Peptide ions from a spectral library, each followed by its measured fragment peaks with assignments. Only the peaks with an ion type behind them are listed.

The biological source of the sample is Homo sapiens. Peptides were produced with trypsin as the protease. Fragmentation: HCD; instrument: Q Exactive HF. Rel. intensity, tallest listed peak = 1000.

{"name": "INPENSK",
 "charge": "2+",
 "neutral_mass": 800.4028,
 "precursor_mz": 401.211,
 "mz": [102.056, 129.103, 130.087, 147.113, 199.109, 200.140, 211.109, 227.103, 228.135, 234.145, 287.646, 331.163, 341.146, 348.189, 428.177, 459.221, 477.233, 556.274, 557.257, 574.281, 688.327],
 "abundance": [73, 261, 112, 241, 70, 151, 235, 142, 267, 160, 254, 63, 151, 230, 90, 50, 102, 64, 90, 1000, 170],
 "annotation": ["imm E", "y(1)-H2O", "y(1)-NH3", "y(1)", "internal PE-CO", "a(2)", "b(2)-NH3", "internal PE", "b(2)", "y(2)", "y(5)++", "y(3)-NH3", "internal NPE", "y(3)", "internal PENS", "y(4)-H2O", "y(4)", "y(5)-H2O", "y(5)-NH3", "y(5)", "y(6)"]}
ID confidence: near certain

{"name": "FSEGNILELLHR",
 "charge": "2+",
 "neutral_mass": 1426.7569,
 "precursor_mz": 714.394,
 "mz": [102.056, 110.072, 120.081, 175.120, 207.114, 235.110, 312.180, 425.265, 538.350, 667.396, 780.477, 893.565, 1064.628, 1099.582, 1193.677],
 "abundance": [228, 233, 1000, 403, 198, 142, 210, 182, 259, 357, 803, 163, 235, 423, 136],
 "annotation": ["imm E", "imm H", "imm F", "y(1)", "a(2)", "b(2)", "y(2)", "y(3)", "y(4)", "y(5)", "y(6)", "y(7)", "y(9)", "b(10)-NH3", "y(10)"]}
ID confidence: near certain

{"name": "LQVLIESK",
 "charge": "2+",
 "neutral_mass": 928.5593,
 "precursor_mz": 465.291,
 "mz": [101.072, 102.056, 129.103, 130.087, 147.114, 225.124, 234.146, 242.151, 363.188, 476.273, 571.347, 589.361, 688.429, 799.464],
 "abundance": [205, 197, 1000, 875, 896, 238, 373, 816, 201, 245, 836, 323, 719, 211],
 "annotation": ["imm Q", "imm E", "y(1)-H2O", "y(1)-NH3", "y(1)", "b(2)-NH3", "y(2)", "b(2)", "y(3)", "y(4)", "y(5)-H2O", "y(5)", "y(6)", "y(7)-NH3"]}
ID confidence: near certain

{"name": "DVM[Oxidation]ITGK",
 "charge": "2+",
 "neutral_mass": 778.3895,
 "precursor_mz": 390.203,
 "mz": [129.103, 130.087, 147.113, 187.109, 204.137, 215.104, 305.183, 418.267, 501.305, 565.302],
 "abundance": [536, 345, 642, 1000, 172, 142, 333, 151, 256, 384],
 "annotation": ["y(1)-H2O", "y(1)-NH3", "y(1)", "a(2)", "y(2)", "b(2)", "y(3)", "y(4)", "y(5)-CH4SO", "y(5)"]}
ID confidence: near certain

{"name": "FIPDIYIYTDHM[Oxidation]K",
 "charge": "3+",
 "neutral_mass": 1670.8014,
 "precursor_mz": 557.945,
 "mz": [110.072, 120.081, 129.103, 130.087, 136.076, 147.113, 233.166, 261.161, 431.209, 647.280, 746.347, 810.350, 859.429, 923.435, 1022.502, 1086.492],
 "abundance": [122, 1000, 210, 170, 331, 373, 792, 145, 84, 83, 144, 135, 102, 94, 89, 89],
 "annotation": ["imm H", "imm F", "y(1)-H2O", "y(1)-NH3", "imm Y", "y(1)", "a(2)", "b(2)", "y(3)", "y(5)", "y(6)-CH4SO", "y(6)", "y(7)-CH4SO", "y(7)", "y(8)-CH4SO", "y(8)"]}
ID confidence: near certain